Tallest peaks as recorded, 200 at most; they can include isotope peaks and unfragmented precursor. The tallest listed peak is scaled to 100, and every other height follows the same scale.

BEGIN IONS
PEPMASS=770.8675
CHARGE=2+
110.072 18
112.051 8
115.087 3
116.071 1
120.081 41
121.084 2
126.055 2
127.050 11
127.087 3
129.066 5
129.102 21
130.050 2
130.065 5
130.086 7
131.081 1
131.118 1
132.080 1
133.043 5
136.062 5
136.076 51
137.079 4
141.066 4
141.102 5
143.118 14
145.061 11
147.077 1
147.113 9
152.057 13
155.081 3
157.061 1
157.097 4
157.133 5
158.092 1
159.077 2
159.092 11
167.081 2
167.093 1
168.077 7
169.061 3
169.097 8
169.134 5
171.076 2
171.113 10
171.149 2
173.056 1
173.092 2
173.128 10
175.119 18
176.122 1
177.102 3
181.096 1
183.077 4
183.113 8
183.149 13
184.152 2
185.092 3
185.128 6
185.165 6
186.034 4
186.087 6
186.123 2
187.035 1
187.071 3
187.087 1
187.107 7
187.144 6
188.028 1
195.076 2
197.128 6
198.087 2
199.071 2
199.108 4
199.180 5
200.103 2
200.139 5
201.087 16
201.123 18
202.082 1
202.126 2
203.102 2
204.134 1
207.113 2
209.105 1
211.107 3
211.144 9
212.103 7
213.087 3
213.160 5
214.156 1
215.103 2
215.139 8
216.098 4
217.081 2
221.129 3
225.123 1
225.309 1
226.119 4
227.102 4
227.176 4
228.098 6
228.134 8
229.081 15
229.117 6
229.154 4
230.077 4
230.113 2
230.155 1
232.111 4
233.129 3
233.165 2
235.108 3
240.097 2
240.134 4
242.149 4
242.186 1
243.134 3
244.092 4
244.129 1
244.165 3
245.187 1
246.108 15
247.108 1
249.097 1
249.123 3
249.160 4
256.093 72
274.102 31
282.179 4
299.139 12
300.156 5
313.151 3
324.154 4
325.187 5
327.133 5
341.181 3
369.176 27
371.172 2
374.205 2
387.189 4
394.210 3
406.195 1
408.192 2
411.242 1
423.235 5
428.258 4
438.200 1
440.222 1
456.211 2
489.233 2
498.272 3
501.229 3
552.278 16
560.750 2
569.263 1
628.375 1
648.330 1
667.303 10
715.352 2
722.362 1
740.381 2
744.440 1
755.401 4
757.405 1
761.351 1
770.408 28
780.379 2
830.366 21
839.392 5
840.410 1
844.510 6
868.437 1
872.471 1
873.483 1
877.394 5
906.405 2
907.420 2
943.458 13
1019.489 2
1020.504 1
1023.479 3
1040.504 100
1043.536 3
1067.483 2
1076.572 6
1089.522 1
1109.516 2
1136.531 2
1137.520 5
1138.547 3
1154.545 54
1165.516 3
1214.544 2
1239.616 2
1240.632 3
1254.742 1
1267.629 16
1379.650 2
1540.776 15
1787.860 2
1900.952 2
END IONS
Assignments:
  175.119 y1
  423.235 y3
  552.278 y4
  667.303 y5
  830.366 y6
  943.458 y7
  1040.504 y8
  1154.545 y9
  1267.629 y10
  173.056 b1
  274.102 b2
  387.189 b3
  501.229 b4
  158.092 y1-NH3
  1023.479 y8-NH3
  1136.531 y9-H2O
  1137.520 y9-NH3
  569.263 y9-NH3 2+
  256.093 b2-H2O
  369.176 b3-H2O
  145.061 a1
  246.108 a2
  183.149 internal PL-CO
  187.144 internal TI-CO
  197.128 internal TI-H2O
  200.139 internal IN-CO
  211.144 internal PL
  212.103 internal NP
  215.139 internal TI
  221.129 internal TF-CO
  228.134 internal IN
  249.123 internal TF
  325.187 internal INP
  374.205 internal PLY
  489.233 internal PLYD
  120.081 immonium F
  136.076 immonium Y
  121.084 immonium F M+1
  137.079 immonium Y M+1
  176.122 y1 M+1
  184.152 internal PL-CO M+1
  247.108 a2 M+1
Ranked matches: {"(cam)-DTINPLYDETFR": "possible", "D(cam)TINPLYDETFR": "unlikely"}
Measured neutral mass: 1539.720 Da

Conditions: The sample was sourced from Mus musculus. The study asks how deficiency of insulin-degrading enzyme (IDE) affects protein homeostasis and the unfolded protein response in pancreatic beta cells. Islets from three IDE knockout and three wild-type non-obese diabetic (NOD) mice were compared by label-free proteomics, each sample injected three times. For digestion, trypsin was used. Instrument for these spectra: timsTOF. Charge deconvolution was applied to those fragments whose charge was readable.